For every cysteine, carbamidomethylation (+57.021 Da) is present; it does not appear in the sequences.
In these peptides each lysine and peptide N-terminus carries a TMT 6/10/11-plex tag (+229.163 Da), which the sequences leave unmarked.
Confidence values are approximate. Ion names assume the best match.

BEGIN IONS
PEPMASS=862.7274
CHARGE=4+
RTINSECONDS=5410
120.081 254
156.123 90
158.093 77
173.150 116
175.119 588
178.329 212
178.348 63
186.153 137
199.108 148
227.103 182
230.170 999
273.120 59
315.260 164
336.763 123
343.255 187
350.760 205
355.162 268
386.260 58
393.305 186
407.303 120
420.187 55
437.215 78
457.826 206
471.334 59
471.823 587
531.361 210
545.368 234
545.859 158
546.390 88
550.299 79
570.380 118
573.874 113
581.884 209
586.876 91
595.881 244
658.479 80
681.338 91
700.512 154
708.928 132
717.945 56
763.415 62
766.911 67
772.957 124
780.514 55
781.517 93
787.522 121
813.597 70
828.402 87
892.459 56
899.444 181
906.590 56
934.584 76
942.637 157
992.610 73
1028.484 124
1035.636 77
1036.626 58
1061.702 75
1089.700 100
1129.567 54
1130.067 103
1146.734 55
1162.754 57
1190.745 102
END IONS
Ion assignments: y1 175.119, y3 437.215, y4 550.299, y5 681.338, y6 828.402, y7 899.444, y8 1028.484, y10^2 766.911, y16^2 1129.567, b1 343.255, b2 700.512, b2^2 350.760, b3 813.597, b3^2 407.303, b4 942.637, b4^2 471.823, b5 1089.700, b6 1190.745, b6^2 595.881, b8^2 708.928, b9^2 772.957, y1-NH3 158.093, y2-NH3 273.120, y3-NH3 420.187, b6-H2O^2 586.876, a1 315.260, a6 1162.754, int TP 199.108, int PE 227.103, int PEQ 355.162, int EEFK 763.415, imm. F 120.081, whole tag 230.170, y16^2 M+1 1130.067
Call: IKIEFTPEQIEEFKEAFMLFDR (firm)
Modifications: only the fixed ones
Calculated monoisotopic mass: 3446.8768 Da
Error: +1.1 ppm
Matched intensity: 65%
Bonds covered: 16 of 21
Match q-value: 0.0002
Taxon: Homo sapiens
Order not fixed by the main ion series: P7-E8, I10-E12, F13-K14, F20-D21

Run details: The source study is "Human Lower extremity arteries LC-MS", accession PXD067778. The biological material was derived from Homo sapiens. Recorded for this sample: material: lower extremity artery. Enzyme: trypsin. Measured on TripleTOF 5600 (HCD).